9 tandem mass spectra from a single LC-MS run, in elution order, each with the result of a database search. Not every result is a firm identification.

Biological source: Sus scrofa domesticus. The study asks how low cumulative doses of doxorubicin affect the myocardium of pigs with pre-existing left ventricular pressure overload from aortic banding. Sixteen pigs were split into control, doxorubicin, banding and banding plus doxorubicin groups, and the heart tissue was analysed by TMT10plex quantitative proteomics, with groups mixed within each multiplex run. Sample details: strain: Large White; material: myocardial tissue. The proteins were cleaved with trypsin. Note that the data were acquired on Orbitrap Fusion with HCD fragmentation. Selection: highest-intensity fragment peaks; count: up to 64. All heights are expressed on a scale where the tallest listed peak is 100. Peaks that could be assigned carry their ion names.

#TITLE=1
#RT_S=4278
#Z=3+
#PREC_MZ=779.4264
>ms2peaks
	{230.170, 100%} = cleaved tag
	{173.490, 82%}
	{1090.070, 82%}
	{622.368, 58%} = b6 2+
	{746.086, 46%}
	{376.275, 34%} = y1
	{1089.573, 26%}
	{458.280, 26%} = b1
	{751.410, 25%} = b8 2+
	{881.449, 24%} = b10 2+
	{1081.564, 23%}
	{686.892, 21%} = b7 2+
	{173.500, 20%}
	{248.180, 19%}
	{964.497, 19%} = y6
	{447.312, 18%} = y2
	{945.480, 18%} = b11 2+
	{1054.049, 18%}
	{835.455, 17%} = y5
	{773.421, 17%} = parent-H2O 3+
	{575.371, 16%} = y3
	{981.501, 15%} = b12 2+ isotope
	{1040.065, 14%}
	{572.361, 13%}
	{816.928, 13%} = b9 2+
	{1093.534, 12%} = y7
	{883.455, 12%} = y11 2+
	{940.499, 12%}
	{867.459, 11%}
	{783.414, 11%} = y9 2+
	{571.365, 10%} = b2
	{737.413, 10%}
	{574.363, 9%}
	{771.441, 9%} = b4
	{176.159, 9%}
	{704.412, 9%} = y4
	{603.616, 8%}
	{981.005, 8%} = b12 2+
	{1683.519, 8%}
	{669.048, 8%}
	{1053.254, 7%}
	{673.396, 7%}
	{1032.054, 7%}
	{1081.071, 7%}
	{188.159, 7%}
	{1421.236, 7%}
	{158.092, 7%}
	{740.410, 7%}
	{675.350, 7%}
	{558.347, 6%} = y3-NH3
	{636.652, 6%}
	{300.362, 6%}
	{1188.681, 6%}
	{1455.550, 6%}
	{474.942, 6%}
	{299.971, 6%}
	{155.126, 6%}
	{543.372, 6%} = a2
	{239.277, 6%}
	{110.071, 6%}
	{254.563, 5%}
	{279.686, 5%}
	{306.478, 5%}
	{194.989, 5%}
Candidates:
1. (tmt)-K(succ)LAEK(tmt)DEEMEQAK(tmt) | 90%
Elemental formula: C92[13C]12H173N20[15N]3O34S | Backbone bonds with an ion: 10 of 12 | Order taken from the database: A3-E4, K5-D6

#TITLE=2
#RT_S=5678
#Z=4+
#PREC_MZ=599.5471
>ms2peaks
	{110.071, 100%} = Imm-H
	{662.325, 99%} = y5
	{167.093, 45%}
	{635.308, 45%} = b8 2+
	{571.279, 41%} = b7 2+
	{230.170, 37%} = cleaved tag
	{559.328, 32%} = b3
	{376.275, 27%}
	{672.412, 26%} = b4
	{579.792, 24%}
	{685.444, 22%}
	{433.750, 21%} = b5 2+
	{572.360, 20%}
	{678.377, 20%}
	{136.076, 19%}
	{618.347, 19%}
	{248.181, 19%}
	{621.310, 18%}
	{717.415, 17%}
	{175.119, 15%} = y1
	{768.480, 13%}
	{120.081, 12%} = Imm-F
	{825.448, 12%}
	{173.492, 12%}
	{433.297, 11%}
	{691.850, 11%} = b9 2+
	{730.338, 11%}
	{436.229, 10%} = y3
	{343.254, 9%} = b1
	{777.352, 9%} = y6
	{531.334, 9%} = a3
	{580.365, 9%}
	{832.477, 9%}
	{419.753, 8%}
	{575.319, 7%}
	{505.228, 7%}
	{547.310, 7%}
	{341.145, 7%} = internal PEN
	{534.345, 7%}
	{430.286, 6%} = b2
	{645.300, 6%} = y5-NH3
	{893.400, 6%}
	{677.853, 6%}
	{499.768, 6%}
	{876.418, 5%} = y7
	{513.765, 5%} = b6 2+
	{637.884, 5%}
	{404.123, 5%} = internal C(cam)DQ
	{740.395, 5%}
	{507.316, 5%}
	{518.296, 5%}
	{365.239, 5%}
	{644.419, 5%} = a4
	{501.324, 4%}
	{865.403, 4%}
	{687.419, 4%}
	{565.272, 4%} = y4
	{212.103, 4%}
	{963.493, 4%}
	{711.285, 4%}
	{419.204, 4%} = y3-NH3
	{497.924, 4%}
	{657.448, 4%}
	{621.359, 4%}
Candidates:
1. (tmt)-LSELH(cam)C(cam)DQLHVDPENFR | 90%
Elemental formula: C100[13C]4H160N29[15N]O33S | Backbone bonds with an ion: 15 of 16 | Order taken from the database: N15-F16

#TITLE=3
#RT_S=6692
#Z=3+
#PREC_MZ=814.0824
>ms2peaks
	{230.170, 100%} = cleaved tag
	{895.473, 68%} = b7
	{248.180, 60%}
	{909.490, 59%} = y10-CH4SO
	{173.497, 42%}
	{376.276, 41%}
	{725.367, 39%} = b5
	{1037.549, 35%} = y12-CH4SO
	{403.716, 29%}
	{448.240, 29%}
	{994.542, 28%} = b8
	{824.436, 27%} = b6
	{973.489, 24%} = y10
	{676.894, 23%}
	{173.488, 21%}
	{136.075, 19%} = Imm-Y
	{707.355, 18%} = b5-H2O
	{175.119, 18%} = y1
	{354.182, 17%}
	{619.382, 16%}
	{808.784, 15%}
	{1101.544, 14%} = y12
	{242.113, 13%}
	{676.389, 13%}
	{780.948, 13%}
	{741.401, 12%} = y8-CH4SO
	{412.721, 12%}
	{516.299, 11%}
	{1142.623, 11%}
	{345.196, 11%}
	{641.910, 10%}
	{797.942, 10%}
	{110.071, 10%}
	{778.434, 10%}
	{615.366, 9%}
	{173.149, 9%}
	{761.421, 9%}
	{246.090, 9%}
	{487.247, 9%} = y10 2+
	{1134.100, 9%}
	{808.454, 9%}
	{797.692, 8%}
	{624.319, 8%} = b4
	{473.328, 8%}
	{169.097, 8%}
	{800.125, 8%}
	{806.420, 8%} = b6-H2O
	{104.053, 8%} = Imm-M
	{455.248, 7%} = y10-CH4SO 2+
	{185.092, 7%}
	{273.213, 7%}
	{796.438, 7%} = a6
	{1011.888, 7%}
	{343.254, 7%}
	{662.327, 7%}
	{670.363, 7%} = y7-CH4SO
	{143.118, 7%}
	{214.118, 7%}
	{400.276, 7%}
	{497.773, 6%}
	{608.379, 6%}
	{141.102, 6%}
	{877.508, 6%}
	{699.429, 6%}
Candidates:
1. (tmt)-SGSYTVAVMNVGAPAAGM(ox)NAAVR picked at isotope +1 | 80%
2. (tmt)-SGSYTVAVMNVGAP(ox)AAGMNAAVR picked at isotope +1 | 10%
Positional isomers that this scan does not fully resolve.

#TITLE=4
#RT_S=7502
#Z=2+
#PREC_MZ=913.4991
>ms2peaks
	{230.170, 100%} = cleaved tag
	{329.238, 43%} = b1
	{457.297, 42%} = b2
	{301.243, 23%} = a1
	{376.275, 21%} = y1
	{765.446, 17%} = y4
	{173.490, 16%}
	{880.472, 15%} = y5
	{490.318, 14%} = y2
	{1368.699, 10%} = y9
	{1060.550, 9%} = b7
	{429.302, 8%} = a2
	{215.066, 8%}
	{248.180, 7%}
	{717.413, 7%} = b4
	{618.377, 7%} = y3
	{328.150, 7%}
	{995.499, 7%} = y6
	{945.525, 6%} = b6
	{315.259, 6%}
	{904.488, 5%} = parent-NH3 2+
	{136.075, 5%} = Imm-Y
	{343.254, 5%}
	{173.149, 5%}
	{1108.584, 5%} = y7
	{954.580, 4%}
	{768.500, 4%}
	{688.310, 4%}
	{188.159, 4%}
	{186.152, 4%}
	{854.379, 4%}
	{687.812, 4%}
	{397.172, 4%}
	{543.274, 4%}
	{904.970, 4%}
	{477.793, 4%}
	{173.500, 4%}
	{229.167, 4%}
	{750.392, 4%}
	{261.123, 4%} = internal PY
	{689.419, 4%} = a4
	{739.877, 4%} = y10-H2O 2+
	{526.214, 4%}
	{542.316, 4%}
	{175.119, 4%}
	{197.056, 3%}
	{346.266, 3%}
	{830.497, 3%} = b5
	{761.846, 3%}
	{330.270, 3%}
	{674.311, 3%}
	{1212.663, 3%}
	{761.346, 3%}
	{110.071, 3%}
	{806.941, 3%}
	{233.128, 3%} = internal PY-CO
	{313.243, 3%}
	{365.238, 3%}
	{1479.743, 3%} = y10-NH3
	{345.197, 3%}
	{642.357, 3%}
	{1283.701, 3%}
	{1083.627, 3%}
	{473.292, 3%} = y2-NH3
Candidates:
1. (tmt)-VQPYLDDFQNK(tmt) picked at isotope +1 | 99%
Elemental formula: C78[13C]8H131N17[15N]2O24 | Backbone bonds with an ion: 9 of 10 | Order taken from the database: P3-Y4

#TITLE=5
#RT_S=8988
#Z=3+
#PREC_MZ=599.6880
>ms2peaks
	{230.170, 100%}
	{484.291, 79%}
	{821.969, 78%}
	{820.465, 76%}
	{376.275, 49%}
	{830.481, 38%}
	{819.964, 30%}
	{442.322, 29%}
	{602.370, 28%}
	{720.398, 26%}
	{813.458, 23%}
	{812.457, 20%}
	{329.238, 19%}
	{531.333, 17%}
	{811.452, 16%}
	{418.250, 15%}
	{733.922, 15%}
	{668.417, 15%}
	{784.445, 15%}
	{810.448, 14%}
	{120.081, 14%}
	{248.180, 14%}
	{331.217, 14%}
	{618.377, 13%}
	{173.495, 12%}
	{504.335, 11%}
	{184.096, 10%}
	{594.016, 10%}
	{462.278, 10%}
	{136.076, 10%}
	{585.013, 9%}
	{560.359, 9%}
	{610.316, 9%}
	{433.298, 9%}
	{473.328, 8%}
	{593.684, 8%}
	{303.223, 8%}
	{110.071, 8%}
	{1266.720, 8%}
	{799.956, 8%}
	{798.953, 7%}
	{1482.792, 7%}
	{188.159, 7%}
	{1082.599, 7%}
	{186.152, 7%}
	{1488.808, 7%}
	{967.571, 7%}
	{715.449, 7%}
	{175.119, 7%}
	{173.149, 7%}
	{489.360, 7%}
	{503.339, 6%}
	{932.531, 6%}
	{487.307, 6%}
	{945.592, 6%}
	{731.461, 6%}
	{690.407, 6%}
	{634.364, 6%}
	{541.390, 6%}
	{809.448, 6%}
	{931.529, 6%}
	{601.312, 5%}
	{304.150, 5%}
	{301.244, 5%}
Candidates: unidentified

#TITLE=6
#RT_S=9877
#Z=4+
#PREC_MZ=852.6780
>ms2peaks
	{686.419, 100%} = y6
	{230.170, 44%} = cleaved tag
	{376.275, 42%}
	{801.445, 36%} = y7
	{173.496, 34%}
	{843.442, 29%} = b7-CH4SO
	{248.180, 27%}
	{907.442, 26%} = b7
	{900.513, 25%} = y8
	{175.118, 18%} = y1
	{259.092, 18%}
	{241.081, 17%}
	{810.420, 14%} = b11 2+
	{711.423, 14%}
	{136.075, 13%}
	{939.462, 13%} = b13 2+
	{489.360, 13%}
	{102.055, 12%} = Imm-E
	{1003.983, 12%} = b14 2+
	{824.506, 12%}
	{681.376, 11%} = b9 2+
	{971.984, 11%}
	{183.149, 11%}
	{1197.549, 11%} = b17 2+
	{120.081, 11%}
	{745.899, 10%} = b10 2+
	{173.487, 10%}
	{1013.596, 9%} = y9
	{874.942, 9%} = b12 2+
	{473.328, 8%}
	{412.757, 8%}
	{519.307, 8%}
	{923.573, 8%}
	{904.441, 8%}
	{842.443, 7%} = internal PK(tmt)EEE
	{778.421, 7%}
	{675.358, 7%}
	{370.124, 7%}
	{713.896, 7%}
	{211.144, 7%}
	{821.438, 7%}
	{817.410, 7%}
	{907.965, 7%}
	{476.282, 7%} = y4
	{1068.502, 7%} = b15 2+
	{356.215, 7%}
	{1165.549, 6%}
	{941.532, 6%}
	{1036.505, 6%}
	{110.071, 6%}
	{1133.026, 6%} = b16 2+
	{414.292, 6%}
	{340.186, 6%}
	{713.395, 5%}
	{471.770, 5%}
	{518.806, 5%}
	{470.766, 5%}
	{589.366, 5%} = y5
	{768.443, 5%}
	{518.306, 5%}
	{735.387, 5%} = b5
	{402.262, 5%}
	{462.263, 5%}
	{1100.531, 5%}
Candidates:
1. (tmt)-M(ox)LTGSGDPK(tmt)EEEEEEEELVDPLTTVR picked at isotope +1 | 99%
Elemental formula: C138[13C]8H238N32[15N]2O56S | Backbone bonds with an ion: 17 of 25 | Order taken from the database: M1-S5, G6-D7, P8-K9, T23-V25

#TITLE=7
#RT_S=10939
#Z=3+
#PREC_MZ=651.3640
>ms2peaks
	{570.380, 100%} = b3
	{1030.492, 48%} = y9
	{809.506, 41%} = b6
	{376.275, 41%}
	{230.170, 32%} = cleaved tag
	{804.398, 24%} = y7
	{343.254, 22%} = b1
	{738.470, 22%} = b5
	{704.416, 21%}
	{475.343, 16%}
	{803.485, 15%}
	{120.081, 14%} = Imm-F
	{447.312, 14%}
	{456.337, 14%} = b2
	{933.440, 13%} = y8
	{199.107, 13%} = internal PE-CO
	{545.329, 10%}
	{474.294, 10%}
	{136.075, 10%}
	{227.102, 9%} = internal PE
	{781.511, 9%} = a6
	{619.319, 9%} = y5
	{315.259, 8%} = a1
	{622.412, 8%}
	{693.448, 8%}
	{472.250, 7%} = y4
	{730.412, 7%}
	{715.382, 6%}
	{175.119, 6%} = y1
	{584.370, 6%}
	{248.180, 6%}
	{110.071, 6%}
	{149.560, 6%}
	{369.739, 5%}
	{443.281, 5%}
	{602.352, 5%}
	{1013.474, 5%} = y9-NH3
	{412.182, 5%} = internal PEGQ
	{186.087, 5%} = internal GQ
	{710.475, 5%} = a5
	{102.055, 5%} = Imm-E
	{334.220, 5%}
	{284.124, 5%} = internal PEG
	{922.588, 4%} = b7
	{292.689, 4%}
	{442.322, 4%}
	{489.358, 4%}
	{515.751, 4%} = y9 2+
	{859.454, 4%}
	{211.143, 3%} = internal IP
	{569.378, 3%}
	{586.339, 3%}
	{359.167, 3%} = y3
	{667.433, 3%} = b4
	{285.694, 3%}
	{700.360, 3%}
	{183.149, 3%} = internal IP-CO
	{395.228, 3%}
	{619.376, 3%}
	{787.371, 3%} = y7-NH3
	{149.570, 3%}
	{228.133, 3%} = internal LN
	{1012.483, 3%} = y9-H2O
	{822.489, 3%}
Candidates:
1. (tmt)-ILNPAAIPEGQFID(-h2o)SR | 70%
2. (tmt)-ILNPAAIPEGQFIDS(-h2o)R | 20%
Positional isomers that this scan does not fully resolve.

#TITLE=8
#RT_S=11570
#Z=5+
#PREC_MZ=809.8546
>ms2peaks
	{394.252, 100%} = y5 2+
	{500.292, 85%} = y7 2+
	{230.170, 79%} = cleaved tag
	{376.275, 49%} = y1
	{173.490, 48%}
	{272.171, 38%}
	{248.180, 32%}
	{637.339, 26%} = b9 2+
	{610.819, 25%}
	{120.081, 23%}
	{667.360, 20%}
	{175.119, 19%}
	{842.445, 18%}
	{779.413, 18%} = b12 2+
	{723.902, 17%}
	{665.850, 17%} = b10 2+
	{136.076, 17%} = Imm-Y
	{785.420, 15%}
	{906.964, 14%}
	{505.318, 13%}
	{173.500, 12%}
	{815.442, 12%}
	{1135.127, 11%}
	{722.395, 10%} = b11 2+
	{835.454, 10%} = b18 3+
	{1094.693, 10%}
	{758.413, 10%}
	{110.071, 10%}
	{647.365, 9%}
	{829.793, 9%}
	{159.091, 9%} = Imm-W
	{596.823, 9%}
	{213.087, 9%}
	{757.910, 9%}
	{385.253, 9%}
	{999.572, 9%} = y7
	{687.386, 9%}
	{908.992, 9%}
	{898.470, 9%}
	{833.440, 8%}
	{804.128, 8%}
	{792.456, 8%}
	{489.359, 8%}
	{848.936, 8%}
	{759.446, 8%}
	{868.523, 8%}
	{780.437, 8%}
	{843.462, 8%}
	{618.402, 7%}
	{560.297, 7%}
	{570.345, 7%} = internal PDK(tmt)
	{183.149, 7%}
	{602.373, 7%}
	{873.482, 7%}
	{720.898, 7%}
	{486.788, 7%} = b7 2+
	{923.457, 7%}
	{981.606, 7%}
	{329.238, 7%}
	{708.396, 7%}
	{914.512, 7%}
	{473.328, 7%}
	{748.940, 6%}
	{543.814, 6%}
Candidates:
1. (tmt)-SRPTSITWDGLNPDK(tmt)LYTLVLTDPDAPSRK(tmt) picked at isotope +1 | 90%
Elemental formula: C173[13C]12H298N43[15N]3O54 | Backbone bonds with an ion: 9 of 29 | Order taken from the database: S1-T7, W8-D9, P13-T18, L19-D23, P24-D25, A26-R29

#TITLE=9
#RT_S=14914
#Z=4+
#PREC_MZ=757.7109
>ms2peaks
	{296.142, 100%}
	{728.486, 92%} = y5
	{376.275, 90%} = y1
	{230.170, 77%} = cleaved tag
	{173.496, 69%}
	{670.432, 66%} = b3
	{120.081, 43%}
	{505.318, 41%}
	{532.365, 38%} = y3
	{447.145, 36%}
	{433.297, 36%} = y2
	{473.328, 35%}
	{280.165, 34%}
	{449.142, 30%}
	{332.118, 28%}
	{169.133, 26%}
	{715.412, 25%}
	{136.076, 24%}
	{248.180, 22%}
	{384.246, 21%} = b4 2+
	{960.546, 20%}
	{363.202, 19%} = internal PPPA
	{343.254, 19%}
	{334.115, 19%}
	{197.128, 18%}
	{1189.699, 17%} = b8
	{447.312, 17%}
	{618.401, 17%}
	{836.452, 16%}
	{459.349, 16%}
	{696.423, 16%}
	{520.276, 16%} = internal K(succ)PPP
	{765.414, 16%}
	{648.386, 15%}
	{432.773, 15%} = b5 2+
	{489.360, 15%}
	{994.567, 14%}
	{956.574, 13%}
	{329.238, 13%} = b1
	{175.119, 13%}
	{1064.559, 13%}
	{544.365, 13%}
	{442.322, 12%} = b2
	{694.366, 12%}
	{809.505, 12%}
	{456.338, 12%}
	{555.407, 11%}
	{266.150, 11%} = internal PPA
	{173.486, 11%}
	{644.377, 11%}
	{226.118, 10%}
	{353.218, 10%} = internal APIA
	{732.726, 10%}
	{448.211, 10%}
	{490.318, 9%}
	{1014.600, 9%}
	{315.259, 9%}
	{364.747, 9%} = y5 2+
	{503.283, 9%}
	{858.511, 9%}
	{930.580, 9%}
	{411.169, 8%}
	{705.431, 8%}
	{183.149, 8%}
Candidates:
1. (tmt)-VIK(succ)PPPVEPPPAPIAAPVTVPVVGK(tmt) | 40%